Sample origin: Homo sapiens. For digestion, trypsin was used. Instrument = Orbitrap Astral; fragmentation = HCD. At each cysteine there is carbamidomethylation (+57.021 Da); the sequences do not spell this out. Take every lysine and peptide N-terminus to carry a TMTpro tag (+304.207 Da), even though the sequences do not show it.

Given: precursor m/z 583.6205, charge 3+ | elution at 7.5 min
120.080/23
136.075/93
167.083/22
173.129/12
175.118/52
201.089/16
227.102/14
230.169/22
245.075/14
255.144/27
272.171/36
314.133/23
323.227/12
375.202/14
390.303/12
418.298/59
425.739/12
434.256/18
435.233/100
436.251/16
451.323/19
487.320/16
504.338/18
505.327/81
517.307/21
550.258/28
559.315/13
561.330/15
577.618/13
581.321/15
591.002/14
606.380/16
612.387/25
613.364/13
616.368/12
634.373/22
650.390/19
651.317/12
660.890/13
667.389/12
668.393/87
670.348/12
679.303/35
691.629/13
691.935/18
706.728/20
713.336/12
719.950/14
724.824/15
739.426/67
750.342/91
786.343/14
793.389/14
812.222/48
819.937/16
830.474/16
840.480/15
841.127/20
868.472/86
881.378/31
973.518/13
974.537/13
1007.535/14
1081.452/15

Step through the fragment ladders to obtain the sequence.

The precursor ion at m/z 583.6205 carries charge 3+, so its neutral mass is 1747.840 Da.

Stepping through the y ions from the C-terminus, beginning from water plus a proton (19.018):
y1 175.118: +156.100 = R
y2 272.171: +97.053 = P
y3 435.233: +163.062 = Y
y4 550.258: +115.025 = D
y5 679.303: +129.045 = E
y6 750.342: +71.039 = A
y7 881.378: +131.036 = M
y9 1081.452: +200.074 = maybe A + E; order not shown
End of the y ladder to MH+: 667.39 = an unassigned stretch

b-ion series, N-terminus onward, starting at 1.007 (a proton):
b1 418.298: +417.291 = L/I with the terminal +304.21
b2 505.327: +87.029 = S
b3 668.393: +163.066 = Y
b4 739.426: +71.033 = A
b5 868.472: +129.046 = E

Match = LSYAEMAEDYPR, mass (calc.) = 1747.841 Da. The masses do not tell L from I, so that choice is not read from the ladders.

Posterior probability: 99%
Ions assigned: 136.075 imm. Y, 175.118 y1, 245.075 int ED, 255.144 y2-NH3, 272.171 y2, 390.303 a1, 418.298 b1, 435.233 y3, 487.320 b2-H2O, 505.327 b2, 550.258 y4, 577.618 precursor-H2O 3+, 650.390 b3-H2O, 668.393 b3, 679.303 y5, 739.426 b4, 750.342 y6, 840.480 a5, 868.472 b5, 881.378 y7, 1081.452 y9